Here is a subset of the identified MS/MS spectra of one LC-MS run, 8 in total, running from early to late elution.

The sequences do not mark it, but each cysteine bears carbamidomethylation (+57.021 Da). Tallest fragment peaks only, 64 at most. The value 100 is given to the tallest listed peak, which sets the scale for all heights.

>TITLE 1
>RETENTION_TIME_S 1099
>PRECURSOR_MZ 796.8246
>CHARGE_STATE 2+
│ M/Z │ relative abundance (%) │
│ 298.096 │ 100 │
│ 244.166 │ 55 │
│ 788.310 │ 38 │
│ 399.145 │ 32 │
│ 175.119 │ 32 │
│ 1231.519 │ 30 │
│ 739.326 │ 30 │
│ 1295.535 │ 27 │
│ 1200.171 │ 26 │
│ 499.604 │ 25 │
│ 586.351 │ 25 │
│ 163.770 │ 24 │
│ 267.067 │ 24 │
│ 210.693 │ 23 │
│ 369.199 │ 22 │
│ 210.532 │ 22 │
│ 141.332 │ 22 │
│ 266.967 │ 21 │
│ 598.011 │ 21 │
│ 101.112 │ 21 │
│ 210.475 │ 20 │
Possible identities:
1) CHTIM[Oxidation]NCANACPK - 0.90
Chemical formula: C61H101N21O21S4
Monoisotopic mass: 1591.6364 Da
Matched intensity: 39%
Organism: Marchantia polymorpha
Fragment annotation: y2 = 244.17 | b2 = 298.10 | b3 = 399.15 | p-NH3^2 = 788.31 | y11 = 1295.54

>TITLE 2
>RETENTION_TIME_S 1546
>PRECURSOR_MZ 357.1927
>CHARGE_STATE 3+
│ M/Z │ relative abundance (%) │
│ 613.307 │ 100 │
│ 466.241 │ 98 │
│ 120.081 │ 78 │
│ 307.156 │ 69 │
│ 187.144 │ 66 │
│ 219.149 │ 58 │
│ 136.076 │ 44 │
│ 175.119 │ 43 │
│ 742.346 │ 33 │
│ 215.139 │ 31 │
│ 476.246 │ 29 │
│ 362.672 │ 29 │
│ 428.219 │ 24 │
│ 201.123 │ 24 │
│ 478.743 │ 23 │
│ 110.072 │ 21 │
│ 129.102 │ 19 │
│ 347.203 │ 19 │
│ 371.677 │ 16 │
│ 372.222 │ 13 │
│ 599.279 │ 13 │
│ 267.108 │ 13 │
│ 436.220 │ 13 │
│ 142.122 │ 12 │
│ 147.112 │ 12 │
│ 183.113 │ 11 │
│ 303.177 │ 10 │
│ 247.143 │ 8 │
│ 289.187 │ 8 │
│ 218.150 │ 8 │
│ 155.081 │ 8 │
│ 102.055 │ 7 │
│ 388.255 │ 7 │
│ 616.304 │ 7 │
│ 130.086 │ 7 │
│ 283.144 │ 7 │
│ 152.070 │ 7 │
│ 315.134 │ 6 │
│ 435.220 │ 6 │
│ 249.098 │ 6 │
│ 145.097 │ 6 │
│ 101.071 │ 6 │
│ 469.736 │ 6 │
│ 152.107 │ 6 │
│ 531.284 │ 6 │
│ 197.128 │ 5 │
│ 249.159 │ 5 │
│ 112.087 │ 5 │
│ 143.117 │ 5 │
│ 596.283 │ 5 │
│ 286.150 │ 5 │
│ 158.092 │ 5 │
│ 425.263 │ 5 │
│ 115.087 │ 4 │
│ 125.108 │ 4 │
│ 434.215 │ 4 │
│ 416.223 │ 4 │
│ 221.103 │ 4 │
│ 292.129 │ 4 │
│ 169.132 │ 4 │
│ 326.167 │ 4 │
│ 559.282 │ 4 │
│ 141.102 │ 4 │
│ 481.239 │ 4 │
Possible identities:
1) LTLEHEATR - 0.99
Chemical formula: C45H76N14O16
Monoisotopic mass: 1068.5564 Da
Matched intensity: 50%
Organism: Marchantia polymorpha
Fragment annotation: immonium E = 102.06 | immonium H = 110.07 | immonium R-NH3 = 112.09 | y1-NH3 = 158.09 | y1 = 175.12 | a2 = 187.14 | b2-H2O = 197.13 | b2 = 215.14 | internal EH-H2O = 249.10 | internal EH = 267.11 | y5^2 = 307.16 | y3 = 347.20 | y6-H2O^2 = 362.67 | y6^2 = 371.68 | y7^2 = 428.22 | y8-H2O^2 = 469.74 | y4 = 476.25 | y8^2 = 478.74 | internal TLEH = 481.24 | y5-NH3 = 596.28 | y5 = 613.31 | y6 = 742.35

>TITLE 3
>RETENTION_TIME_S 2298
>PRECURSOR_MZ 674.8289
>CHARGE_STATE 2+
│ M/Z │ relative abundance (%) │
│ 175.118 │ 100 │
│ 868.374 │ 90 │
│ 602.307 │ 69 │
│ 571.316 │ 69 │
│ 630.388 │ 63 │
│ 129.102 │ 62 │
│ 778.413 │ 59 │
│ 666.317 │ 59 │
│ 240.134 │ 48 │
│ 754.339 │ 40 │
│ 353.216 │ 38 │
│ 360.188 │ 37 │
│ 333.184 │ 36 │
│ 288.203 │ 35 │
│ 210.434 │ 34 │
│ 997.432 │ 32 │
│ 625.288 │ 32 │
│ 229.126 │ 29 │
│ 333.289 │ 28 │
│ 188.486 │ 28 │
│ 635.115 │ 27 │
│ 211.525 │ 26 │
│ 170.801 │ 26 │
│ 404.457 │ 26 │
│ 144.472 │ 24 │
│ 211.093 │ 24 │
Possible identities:
1) [Gln->pyro-Glu]-QKLQNEYESAR - 0.99
Chemical formula: C57H89N17O21
Monoisotopic mass: 1347.6419 Da
Matched intensity: 41%
Fragment annotation: y1 = 175.12 | y2-NH3 = 229.13 | b2 = 240.13 | y3 = 333.18 | b3 = 353.22 | y5 = 625.29 | p-NH3^2 = 666.32 | y6 = 754.34 | y7 = 868.37

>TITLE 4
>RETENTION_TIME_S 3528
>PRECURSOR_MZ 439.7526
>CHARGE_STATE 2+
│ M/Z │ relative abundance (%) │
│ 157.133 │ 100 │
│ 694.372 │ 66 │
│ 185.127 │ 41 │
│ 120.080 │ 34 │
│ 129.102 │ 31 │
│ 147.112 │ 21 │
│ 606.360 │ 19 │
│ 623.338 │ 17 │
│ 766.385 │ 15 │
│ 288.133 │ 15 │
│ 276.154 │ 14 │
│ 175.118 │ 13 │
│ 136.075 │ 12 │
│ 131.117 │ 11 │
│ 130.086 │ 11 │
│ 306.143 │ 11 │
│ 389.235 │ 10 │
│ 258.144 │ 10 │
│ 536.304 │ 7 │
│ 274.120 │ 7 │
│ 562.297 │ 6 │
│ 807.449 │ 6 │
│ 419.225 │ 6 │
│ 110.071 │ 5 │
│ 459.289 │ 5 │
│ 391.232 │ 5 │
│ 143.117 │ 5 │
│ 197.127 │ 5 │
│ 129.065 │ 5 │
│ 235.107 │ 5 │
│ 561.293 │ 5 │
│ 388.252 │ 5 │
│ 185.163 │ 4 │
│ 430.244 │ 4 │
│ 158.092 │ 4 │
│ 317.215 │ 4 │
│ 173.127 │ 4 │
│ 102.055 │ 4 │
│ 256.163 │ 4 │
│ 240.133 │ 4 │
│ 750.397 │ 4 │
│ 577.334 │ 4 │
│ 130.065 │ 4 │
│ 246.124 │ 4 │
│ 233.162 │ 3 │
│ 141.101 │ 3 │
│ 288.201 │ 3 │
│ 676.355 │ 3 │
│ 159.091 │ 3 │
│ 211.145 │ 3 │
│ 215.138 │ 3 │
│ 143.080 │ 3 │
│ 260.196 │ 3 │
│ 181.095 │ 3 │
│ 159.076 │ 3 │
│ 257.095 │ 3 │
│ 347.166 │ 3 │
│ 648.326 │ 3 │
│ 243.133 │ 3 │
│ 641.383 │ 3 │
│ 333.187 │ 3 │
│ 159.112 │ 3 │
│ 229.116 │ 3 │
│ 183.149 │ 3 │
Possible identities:
1) ALASFIEK - 0.99
Chemical formula: C41H67N9O12
Monoisotopic mass: 877.4909 Da
Matched intensity: 67%
Fragment annotation: immonium E = 102.06 | immonium F = 120.08 | y1-H2O = 129.10 | y1-NH3 = 130.09 | y1 = 147.11 | a2 = 157.13 | internal AS = 159.08 | b2 = 185.13 | internal IE-CO = 215.14 | internal SF = 235.11 | internal IE = 243.13 | b3 = 256.16 | y2-H2O = 258.14 | y2 = 276.15 | internal ASF-H2O = 288.13 | internal ASF = 306.14 | y3 = 389.24 | internal LASF = 419.23 | y4 = 536.30 | y5 = 623.34 | y6-H2O = 676.36 | y6 = 694.37 | y7 = 807.45

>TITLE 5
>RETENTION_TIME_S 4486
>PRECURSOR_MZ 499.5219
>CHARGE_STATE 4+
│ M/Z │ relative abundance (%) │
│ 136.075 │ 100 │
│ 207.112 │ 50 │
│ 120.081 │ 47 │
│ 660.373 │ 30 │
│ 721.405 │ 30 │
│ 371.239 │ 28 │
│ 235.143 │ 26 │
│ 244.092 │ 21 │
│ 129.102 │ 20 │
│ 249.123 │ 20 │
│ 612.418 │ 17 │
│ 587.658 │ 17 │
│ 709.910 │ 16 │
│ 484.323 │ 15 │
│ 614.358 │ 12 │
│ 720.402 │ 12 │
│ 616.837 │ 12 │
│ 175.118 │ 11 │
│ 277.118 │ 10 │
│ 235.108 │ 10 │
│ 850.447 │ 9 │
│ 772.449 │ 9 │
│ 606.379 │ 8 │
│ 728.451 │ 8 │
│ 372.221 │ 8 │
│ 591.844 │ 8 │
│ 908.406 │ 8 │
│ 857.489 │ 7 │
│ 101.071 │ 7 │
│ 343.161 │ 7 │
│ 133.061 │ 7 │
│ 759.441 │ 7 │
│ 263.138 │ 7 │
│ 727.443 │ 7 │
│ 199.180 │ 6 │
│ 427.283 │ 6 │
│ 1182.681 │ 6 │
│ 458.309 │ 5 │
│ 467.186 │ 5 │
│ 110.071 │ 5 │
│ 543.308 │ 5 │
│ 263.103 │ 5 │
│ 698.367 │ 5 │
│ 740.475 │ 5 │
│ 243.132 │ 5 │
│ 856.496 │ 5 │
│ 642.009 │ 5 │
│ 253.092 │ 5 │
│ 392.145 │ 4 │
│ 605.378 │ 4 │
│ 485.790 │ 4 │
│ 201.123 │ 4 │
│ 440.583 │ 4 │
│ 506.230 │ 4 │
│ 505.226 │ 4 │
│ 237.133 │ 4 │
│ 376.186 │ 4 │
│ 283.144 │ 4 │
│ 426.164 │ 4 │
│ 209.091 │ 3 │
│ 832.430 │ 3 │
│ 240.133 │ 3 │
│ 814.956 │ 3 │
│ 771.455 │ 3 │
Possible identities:
1) AYDQVVHDVDLQKLPVR - 0.99
Chemical formula: C89H143N25O27
Monoisotopic mass: 1994.0585 Da
Matched intensity: 53%
Organism: Marchantia polymorpha
Fragment annotation: immonium Q = 101.07 | immonium H = 110.07 | immonium Y = 136.08 | y1 = 175.12 | a2 = 207.11 | b2 = 235.11 | internal VH = 237.13 | internal DQ = 244.09 | internal HD = 253.09 | internal DQV = 343.16 | y3 = 371.24 | y7^2 = 427.28 | y11^3 = 440.58 | internal HDVD = 467.19 | y4 = 484.32 | y15^3 = 587.66 | y10^2 = 591.84 | y5 = 612.42 | y16^3 = 642.01 | y11^2 = 660.37 | y12^2 = 709.91 | y6 = 740.48 | y13^2 = 759.44 | y14-NH3^2 = 814.96 | y10 = 1182.68
Probable second peptide in the scan: FEDFALVR [z=2] - b2 = 277.12 | b3 = 392.15 | y4 = 458.31 | y5 = 605.38 | y6 = 720.40

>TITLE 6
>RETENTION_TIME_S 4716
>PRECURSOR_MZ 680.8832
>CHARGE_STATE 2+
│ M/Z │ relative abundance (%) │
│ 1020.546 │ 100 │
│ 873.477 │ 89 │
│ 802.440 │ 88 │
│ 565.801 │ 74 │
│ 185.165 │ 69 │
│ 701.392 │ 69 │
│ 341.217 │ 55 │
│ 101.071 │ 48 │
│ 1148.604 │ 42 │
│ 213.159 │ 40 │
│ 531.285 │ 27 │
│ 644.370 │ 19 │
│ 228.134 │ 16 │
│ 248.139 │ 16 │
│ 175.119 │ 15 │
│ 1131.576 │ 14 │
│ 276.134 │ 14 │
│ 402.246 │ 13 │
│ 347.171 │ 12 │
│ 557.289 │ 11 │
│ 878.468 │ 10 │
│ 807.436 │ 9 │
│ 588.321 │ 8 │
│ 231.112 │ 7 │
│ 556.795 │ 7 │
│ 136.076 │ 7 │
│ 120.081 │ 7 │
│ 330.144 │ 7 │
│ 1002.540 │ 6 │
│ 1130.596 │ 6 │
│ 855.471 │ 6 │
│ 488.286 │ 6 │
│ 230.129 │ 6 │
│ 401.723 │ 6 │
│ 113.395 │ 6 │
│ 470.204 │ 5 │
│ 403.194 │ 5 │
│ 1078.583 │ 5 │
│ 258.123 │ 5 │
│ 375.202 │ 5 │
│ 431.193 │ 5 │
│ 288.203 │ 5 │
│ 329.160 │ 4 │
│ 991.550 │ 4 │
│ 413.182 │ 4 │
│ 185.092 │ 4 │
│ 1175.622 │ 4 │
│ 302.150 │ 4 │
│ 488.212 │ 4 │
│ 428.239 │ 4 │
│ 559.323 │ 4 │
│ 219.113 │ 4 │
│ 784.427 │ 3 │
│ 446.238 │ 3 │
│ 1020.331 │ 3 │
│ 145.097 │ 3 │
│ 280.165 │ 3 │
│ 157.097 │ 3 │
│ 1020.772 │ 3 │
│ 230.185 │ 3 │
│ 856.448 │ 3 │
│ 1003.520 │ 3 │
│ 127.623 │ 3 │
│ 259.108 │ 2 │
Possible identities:
1) LVQFATGIENIR - 0.99
Chemical formula: C61H101N17O18
Monoisotopic mass: 1359.7510 Da
Matched intensity: 85%
Organism: Marchantia polymorpha
Fragment annotation: immonium Q = 101.07 | immonium F = 120.08 | y1 = 175.12 | a2 = 185.17 | b2 = 213.16 | internal FA = 219.11 | internal VQ = 228.13 | internal QF-CO = 248.14 | internal QF = 276.13 | y2 = 288.20 | b3 = 341.22 | internal QFA = 347.17 | internal VQF = 375.20 | y7^2 = 401.72 | y3 = 402.25 | y8-H2O^2 = 428.24 | internal VQFA = 446.24 | b4 = 488.29 | y4 = 531.29 | b5 = 559.32 | y10-H2O^2 = 565.80 | y5 = 644.37 | y6 = 701.39 | y7-H2O = 784.43 | y7 = 802.44 | y8-H2O = 855.47 | y8-NH3 = 856.45 | y8 = 873.48 | y9-H2O = 1002.54 | y9-NH3 = 1003.52 | y9 = 1020.55 | y10-H2O = 1130.60 | y10-NH3 = 1131.58 | y10 = 1148.60

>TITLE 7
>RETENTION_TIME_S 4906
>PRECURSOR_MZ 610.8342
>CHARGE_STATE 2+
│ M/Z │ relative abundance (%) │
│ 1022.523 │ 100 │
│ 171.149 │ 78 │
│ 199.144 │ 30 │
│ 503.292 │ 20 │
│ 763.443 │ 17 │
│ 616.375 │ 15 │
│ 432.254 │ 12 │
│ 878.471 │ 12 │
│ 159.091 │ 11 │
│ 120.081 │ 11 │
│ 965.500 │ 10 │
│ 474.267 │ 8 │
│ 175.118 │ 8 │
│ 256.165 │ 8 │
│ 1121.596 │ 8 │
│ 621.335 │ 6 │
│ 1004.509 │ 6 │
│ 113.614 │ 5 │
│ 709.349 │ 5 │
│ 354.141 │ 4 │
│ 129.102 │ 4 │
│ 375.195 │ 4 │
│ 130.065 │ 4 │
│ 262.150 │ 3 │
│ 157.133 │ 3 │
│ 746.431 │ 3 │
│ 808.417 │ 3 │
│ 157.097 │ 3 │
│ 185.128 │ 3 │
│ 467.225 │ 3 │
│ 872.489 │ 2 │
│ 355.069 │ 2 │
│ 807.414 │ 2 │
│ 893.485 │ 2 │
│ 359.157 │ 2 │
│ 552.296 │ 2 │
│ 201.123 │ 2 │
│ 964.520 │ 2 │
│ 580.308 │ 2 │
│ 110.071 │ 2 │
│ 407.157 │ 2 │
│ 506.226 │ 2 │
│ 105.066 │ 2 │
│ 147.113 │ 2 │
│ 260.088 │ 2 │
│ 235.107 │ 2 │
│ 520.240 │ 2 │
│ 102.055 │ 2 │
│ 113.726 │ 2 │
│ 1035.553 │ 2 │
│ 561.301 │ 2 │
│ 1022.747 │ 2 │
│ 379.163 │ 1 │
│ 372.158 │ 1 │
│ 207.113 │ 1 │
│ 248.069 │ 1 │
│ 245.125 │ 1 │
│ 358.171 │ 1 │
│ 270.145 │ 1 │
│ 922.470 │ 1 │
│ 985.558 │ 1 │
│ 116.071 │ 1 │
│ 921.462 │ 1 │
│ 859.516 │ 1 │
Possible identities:
1) VVGSDFLAGLSR - 0.99
Chemical formula: C54H89N15O17
Monoisotopic mass: 1219.6561 Da
Matched intensity: 78%
Fragment annotation: immonium F = 120.08 | internal VG-CO = 129.10 | internal VG = 157.10 | internal LA-CO = 157.13 | a2 = 171.15 | y1 = 175.12 | internal LA = 185.13 | b2 = 199.14 | internal LS = 201.12 | y2-NH3 = 245.13 | b3 = 256.17 | internal GSD = 260.09 | y2 = 262.15 | internal VGSD = 359.16 | internal GSDF = 407.16 | y4 = 432.25 | y5 = 503.29 | y11-H2O^2 = 552.30 | y11^2 = 561.30 | y6 = 616.38 | y7 = 763.44 | y8 = 878.47 | y9 = 965.50 | y10-H2O = 1004.51 | y10 = 1022.52 | y11 = 1121.60

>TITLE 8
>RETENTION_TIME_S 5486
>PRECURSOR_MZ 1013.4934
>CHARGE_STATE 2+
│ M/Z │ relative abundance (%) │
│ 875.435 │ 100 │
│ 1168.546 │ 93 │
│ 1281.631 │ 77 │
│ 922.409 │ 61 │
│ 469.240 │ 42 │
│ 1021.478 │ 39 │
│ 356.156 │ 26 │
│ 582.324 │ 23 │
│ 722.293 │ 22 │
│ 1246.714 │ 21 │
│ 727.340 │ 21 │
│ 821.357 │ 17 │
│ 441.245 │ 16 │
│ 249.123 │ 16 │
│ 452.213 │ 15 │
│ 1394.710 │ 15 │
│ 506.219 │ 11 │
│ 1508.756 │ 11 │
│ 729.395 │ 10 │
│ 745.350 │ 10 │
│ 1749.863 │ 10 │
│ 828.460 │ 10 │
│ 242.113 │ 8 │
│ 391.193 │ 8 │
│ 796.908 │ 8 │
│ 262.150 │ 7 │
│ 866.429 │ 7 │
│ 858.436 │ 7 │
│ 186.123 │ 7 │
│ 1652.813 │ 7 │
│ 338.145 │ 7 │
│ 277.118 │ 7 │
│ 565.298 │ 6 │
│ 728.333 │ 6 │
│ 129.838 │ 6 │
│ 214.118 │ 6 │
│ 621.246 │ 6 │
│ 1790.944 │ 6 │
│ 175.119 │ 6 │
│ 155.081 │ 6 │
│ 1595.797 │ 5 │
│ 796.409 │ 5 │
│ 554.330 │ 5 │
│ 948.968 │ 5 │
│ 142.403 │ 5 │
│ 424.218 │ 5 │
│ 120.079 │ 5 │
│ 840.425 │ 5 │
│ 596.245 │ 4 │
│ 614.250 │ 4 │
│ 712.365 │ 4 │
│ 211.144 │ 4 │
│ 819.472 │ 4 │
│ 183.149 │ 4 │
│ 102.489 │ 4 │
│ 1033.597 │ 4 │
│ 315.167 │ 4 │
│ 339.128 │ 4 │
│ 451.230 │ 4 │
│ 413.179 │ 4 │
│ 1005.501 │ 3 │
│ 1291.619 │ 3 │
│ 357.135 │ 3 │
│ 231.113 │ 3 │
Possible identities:
1) EFPGSNIIFVTVTDDESR - 0.99
Chemical formula: C89H136N22O32
Monoisotopic mass: 2024.9691 Da
Matched intensity: 79%
Fragment annotation: immonium F = 120.08 | internal PG = 155.08 | y1 = 175.12 | internal PGS = 242.11 | a2 = 249.12 | y2 = 262.15 | b2 = 277.12 | internal SNI = 315.17 | b3-H2O = 356.16 | y3 = 391.19 | b4-H2O = 413.18 | internal PGSNI = 469.24 | y4 = 506.22 | internal PGSNII = 582.32 | b6-H2O = 614.25 | y5 = 621.25 | y6 = 722.29 | b7-H2O = 727.34 | b7 = 745.35 | y7 = 821.36 | b8-H2O = 840.43 | b8 = 858.44 | y16-H2O^2 = 866.43 | y16^2 = 875.44 | y8 = 922.41 | y17^2 = 948.97 | b9 = 1005.50 | y9 = 1021.48 | y10 = 1168.55 | y11 = 1281.63 | y12 = 1394.71 | y13 = 1508.76 | y14 = 1595.80 | y15 = 1652.81 | y16 = 1749.86

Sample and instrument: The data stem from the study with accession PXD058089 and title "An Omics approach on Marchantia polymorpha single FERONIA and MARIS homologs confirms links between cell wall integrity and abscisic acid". Organism(s): Marchantia polymorpha. The sample: run type: fraction series; material: thallus with rhizoids; pooled conditions: Tak-1, Tak-2, Mpfer-1, Mpmri-1; extract: strong cation exchange fractionation; fraction: SCX fraction 8. The digesting enzyme was trypsin. The instrument was Q Exactive Plus, and the fragmentation method was HCD.